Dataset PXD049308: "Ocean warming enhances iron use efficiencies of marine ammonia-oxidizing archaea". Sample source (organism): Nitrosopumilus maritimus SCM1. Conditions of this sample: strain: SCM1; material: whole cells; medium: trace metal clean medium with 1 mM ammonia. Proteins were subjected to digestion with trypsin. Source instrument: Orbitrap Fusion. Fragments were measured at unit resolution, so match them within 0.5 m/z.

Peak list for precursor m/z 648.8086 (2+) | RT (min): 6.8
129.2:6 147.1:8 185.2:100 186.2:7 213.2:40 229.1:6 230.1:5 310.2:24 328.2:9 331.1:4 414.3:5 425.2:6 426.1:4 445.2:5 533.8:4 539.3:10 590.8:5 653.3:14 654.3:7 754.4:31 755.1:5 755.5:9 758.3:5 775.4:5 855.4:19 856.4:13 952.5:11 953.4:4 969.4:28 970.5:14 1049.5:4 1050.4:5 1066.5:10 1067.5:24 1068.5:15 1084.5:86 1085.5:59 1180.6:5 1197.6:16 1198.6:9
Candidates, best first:
* VLDNTTNNDYK [99%]
Modifications: none
Chemical formula: C54H85N15O22
Mass error: +2.5 ppm
Matched intensity: 89%
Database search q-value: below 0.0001
Residues whose order the peaks leave open: N8-Y10
Peak assignments: 129.2 y1-H2O, 147.1 y1, 185.2 a2, 213.2 b2, 310.2 y2 or b3-H2O, 328.2 b3, 414.3 a4, 533.8 y9-H2O²⁺, 539.3 y4, 653.3 y5, 654.3 y5 13C, 754.4 y6, 758.3 b7, 855.4 y7, 856.4 y7 13C, 952.5 y8-NH3, 953.4 y8-NH3 13C, 969.4 y8, 970.5 y8 13C, 1066.5 y9-H2O, 1067.5 y9-NH3, 1068.5 y9-NH3 13C, 1084.5 y9, 1085.5 y9 13C, 1180.6 y10-NH3, 1197.6 y10, 1198.6 y10 13C